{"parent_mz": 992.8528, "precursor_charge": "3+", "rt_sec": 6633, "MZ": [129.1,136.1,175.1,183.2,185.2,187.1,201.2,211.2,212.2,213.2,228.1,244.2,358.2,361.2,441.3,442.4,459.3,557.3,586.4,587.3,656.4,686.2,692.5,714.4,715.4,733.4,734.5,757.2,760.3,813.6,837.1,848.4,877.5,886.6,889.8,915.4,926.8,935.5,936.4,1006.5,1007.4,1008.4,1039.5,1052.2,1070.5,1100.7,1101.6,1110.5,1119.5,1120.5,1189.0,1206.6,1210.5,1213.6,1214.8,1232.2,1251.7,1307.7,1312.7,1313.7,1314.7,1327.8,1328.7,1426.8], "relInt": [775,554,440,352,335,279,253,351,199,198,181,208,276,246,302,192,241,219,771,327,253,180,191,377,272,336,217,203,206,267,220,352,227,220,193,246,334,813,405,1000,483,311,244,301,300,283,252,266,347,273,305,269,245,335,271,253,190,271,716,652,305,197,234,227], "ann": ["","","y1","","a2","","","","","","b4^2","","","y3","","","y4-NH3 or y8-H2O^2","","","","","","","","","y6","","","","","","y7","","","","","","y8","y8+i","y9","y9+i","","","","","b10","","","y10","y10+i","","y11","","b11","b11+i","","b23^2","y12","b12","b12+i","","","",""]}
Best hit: VLELDSVKSEIVPLFTSLASDEQDSVR
Confidence in the match: 99%
Elemental formula: C130H214N32O47; Theoretical neutral mass: 2975.5339 Da; Precursor error: +0.9 ppm; Matched intensity: 41%; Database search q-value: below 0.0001; Protein match: Serine/threonine-protein phosphatase 2A 65 kDa regulatory subunit A beta isoform (PPP2R1B, P30154); Residues: 207-233; Protein's organism: Homo sapiens; Neutral mass: 2975.537 Da; Order not shown by the fragments: V1-L4, D5-E10, P13-F15, E22-Q23, S25-V26

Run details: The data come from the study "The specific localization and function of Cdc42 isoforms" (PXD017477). Derived from Homo sapiens. Recorded for this sample: strain: HEK; material: cell lysate; extract: GFP-Trap immunoprecipitation, on-bead trypsin/LysC digest; time: 2 days after transfection. The protein sample was treated with trypsin for digestion. Spectra were recorded on Orbitrap Fusion using HCD fragmentation. Fragment masses are of low resolution, good to about 0.5 m/z.